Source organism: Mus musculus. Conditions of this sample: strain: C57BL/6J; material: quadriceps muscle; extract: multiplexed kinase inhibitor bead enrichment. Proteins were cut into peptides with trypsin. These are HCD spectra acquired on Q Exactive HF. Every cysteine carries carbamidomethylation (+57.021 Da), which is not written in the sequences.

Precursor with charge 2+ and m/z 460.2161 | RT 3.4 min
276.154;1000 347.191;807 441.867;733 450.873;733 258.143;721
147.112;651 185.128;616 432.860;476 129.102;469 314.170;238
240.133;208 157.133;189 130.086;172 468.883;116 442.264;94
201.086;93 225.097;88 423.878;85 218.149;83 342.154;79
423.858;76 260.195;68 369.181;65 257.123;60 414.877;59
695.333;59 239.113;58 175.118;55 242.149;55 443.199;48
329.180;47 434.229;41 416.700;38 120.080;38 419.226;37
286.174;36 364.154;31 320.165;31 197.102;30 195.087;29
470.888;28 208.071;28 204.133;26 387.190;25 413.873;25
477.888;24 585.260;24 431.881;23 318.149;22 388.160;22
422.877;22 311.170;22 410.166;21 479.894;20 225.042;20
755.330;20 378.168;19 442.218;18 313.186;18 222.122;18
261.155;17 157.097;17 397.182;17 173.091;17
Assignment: SHYQQEK
Reliability: probable
Close rivals: none close
Monoisotopic mass: 918.4195 Da
Cleavages seen: 5 of 6
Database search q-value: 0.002
Taxon: Mus musculus
Annotated peaks:
m/z 276.154: y2
m/z 258.143: y2-H2O
m/z 147.112: y1
m/z 129.102: y1-H2O
m/z 130.086: y1-NH3
m/z 225.097: b2
m/z 695.333: y5
m/z 416.700: y6^2
m/z 197.102: a2
m/z 387.190: y3-NH3
m/z 388.160: b3